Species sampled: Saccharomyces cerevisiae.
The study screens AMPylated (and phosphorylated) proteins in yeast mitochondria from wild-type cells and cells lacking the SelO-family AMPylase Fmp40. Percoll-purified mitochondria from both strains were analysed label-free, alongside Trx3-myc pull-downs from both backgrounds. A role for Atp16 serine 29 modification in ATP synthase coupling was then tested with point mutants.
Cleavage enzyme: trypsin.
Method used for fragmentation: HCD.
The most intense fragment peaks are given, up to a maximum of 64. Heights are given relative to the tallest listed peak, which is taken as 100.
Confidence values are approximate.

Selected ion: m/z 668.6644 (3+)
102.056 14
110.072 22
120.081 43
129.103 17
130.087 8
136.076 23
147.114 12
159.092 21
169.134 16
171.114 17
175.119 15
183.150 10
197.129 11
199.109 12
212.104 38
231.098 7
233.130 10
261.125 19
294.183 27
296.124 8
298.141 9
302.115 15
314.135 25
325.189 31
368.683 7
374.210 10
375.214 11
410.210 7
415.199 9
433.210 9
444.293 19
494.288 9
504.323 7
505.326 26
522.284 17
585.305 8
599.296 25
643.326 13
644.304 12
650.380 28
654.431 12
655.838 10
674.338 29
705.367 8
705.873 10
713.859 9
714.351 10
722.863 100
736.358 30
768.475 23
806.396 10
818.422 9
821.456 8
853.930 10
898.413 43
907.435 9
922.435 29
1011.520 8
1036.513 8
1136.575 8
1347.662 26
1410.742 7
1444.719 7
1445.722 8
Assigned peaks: y1 at 175.119, y4 at 599.296, y5 at 736.358, y5++ at 368.683, y6 at 922.435, y8 at 1136.575, y10 at 1347.662, y10++ at 674.338, y11 at 1444.719, y11++ at 722.863, b2 at 197.129, y11-H2O++ at 713.859, y11-NH3++ at 714.351, a2 at 169.134, internal PT-CO at 171.114, internal PT at 199.109, internal PN at 212.104, internal PTD-H2O at 296.124, internal PTD at 314.135, immonium H at 110.072, immonium F at 120.081, immonium Y at 136.076, immonium W at 159.092, y11 M+1 at 1445.722
Proposed sequence: VPTDFPPNTLWHYNFR
Chance of being right: 99%
Runners-up: n/a
Calculated mass: 2002.9690 Da
Error: +1.2 ppm
Intensity explained: 50%
Bonds covered: 8 of 15
Taxon: Saccharomyces cerevisiae
Measured neutral mass: 2002.971 Da
Order taken from the database: V1-P2, T3-F5, P7-N8, T9-L10, Y13-F15